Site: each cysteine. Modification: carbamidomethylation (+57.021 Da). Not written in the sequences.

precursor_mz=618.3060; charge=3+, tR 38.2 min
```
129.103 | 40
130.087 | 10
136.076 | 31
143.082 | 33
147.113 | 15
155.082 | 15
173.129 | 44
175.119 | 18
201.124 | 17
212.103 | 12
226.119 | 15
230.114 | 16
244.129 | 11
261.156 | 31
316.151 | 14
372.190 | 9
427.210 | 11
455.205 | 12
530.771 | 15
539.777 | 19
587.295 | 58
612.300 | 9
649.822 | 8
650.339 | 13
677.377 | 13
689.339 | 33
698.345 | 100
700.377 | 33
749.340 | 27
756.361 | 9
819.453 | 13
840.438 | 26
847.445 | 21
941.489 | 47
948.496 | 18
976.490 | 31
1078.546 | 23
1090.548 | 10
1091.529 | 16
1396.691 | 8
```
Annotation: y11^2 (698.345); y7 (941.489); int SL-CO (173.129); b2 (143.082); y11-H2O^2 (689.339); Y immonium (136.076); y6 (840.438); y8 (1078.546); y8^2 (539.777); y1 (175.119); int SL (201.124); b3 (230.114); int PG (155.082); y8-H2O^2 (530.771); int SLD (316.151); y5 (677.377); b3-H2O (212.103); int PGYH (455.205); b7 (612.300); y10^2 (649.822)
Likeliest peptide: AASLDPGYHTYQNFLR
ID confidence: 99%
PTMs: none
Calculated monoisotopic mass: 1851.8904 Da
Bond coverage: 10 of 15
Protein: Receptor for retinol uptake STRA6 (Stra6, O70491)
Residues: 557-572
Observed mass: 1851.896 Da

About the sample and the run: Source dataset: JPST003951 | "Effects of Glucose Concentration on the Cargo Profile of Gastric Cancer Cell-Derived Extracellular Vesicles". This one is from Mus musculus. EVs isolated from conditioned media of GAN-KP cells; proteins analysed by LC-MS/MS on a Q Exactive and searched against SwissProt Mus musculus. Recorded for this sample: strain: GAN-KP gastric cancer cells; material: extracellular vesicles from conditioned medium. Digestion of the proteins employed trypsin. Measurements were performed with Q Exactive as the instrument.